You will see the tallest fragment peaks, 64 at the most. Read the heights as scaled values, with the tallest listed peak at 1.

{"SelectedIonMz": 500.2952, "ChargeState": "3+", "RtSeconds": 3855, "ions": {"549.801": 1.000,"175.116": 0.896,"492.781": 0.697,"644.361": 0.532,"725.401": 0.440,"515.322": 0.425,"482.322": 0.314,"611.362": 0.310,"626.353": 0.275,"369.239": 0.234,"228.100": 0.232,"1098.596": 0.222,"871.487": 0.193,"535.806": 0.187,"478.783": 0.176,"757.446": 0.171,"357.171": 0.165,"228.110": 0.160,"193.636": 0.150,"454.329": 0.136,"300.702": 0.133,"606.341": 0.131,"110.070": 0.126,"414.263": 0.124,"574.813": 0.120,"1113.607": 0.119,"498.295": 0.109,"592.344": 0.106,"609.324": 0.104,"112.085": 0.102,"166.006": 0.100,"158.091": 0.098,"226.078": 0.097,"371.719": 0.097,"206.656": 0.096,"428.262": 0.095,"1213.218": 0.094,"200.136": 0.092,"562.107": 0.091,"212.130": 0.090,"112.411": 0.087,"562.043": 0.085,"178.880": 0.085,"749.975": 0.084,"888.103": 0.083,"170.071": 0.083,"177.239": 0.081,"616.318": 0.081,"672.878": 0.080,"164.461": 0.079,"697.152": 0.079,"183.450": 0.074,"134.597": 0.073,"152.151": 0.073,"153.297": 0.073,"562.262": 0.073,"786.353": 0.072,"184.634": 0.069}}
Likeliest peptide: [+229.1629]-RLENLENLLR [high, 99%]
Modified residues: a TMT 6/10/11-plex tag on the N-terminus
Chemical formula: C62[13C]4H116N19[15N]O19
Intensity explained: 63%
Bond coverage: 8 of 9
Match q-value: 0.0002
Order not fixed by the main ion series: L2-E3
Ion assignments: imm R-NH3 at 112.085 | y(1)-NH3 at 158.091 | y(1) at 175.116 | b(1)++ at 193.636 | int. LEN at 357.171 | b(4)++ at 371.719 | b(5)++ at 428.262 | b(2)-NH3 at 482.322 | b(6)++ at 492.781 | y(4)-NH3 at 498.295 | y(4) at 515.322 | b(7)++ at 549.801 | b(8)++ at 606.341 | b(3)-NH3 at 611.362 | y(5)-H2O at 626.353 | y(5) at 644.361 | b(4)-NH3 at 725.401 | y(6) at 757.446 | y(7) at 871.487 | b(7) at 1098.596 | y(9) at 1113.607

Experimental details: The origin of the sample is Mus musculus. Conditions of this sample: run type: fraction series; material: striatum; mixed conditions: vehicle + L-dopa and sitagliptin + L-dopa; fraction: fraction 11. Digestion was done with trypsin. Instrument and fragmentation method: Orbitrap Exploris 240, HCD.